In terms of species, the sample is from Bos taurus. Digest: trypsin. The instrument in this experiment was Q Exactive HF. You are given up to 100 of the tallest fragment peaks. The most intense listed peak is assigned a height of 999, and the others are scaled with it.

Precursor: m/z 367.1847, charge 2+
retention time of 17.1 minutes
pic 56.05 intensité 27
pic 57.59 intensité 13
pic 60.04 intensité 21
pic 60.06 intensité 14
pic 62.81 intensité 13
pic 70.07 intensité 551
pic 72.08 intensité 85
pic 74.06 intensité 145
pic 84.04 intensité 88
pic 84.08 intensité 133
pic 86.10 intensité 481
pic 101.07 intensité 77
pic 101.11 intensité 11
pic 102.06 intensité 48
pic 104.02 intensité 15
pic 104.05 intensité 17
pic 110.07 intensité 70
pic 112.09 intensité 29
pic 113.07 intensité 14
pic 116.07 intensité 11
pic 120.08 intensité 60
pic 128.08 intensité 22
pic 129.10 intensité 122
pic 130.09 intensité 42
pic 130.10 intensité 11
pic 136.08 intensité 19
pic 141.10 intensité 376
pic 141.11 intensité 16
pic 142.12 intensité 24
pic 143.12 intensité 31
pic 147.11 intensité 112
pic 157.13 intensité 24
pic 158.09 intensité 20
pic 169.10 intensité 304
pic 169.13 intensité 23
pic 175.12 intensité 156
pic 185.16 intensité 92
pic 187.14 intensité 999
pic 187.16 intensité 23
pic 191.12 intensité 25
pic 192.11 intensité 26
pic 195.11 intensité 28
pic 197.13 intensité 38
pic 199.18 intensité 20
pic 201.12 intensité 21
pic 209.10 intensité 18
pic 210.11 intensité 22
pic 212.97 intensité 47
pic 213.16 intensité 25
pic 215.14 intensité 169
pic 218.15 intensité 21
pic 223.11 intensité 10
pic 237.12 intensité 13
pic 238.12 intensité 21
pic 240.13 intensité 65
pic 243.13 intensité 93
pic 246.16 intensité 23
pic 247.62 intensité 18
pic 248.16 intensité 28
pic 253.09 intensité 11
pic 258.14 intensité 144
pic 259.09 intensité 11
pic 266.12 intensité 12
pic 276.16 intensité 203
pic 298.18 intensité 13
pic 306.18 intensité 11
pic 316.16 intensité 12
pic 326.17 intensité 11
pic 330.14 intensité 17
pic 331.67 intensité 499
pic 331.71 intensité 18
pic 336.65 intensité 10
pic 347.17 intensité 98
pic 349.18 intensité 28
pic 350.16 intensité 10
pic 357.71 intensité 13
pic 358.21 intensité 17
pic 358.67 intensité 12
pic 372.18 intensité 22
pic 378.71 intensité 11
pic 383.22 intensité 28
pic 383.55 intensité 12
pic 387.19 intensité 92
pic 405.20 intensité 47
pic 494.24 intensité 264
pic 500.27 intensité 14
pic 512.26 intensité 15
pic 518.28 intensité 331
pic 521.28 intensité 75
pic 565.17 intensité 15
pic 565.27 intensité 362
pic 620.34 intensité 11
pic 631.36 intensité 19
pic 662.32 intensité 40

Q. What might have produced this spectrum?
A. APAFGDR (99%)

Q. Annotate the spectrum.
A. imm(P) (70.07) | y(6)(2+) (331.67) | a(2) (141.10) | y(5) (565.27) | b(2) (169.10) | y(4) (494.24) | y(1) (175.12) | y(3) (347.17) | b(3) (240.13) | imm(F) (120.08) | y(6) (662.32) | imm(R-NH3) (112.09) | y(1)-NH3 (158.09) | y(4)(2+) (247.62) | y(3)-NH3 (330.14) | int. PAF (316.16) | parent-NH3(2+) (358.67)

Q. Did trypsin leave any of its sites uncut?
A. No.

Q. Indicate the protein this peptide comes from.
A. Malonate--CoA ligase ACSF3, mitochondrial (ACSF3, Q58DN7), residues 51 to 57.